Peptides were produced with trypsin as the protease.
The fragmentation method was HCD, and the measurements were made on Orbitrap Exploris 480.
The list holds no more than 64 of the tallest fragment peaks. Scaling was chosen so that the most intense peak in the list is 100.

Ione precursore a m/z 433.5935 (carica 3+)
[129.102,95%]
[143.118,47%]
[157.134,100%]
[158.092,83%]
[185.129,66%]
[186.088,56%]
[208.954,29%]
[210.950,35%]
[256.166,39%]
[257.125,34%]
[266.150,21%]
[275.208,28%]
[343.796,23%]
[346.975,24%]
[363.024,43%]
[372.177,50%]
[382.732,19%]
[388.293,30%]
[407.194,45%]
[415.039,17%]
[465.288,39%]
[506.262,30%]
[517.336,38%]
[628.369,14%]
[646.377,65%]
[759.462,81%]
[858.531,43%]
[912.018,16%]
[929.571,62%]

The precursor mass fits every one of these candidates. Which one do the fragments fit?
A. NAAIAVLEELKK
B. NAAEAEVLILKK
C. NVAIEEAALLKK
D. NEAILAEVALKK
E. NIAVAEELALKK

A: NAAIAVLEELKK. In terms of matched b and y ions, the counts are 10 for A, 4 for B, 2 for C, 2 for D and 2 for E.

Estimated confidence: very high
Matched peaks:
m/z 129.102: y1-H2O+
m/z 157.134: int AI-CO
m/z 158.092: a2+
m/z 185.129: int AI
m/z 186.088: b2+
m/z 256.166: int AAI
m/z 257.125: b3+
m/z 275.208: y2+
m/z 372.177: int LEE
m/z 388.293: y3+
m/z 465.288: y8++
m/z 517.336: y4+
m/z 628.369: y5-H2O+
m/z 646.377: y5+
m/z 759.462: y6+
m/z 858.531: y7+
m/z 929.571: y8+